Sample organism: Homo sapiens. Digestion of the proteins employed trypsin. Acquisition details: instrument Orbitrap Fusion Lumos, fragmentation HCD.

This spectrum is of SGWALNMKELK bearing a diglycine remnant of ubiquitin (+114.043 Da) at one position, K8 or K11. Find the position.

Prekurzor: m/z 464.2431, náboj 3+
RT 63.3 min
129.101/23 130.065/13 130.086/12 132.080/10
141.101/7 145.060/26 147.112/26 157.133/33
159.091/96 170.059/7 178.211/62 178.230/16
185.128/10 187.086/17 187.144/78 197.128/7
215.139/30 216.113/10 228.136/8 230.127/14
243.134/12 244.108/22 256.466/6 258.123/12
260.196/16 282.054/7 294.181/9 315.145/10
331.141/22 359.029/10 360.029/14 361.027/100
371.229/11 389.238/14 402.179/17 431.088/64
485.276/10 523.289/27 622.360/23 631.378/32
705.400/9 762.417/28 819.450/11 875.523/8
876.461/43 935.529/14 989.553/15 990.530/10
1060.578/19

The site is K8, that is, SGWALNMK[GG]ELK. The evidence from y1 at 147.112, y2 at 260.196 and y3 at 389.238 fits K8 and not K11.

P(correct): 0.99
Labelled peaks:
129.101: y1-18
130.086: y1-17
145.060: b2
147.112: y1
159.091: immonium W
260.196: y2
315.145: internal GWA
331.141: b3
371.229: y3-18
389.238: y3
402.179: b4
631.378: y4
762.417: y5
876.461: y6
989.553: y7
1060.578: y8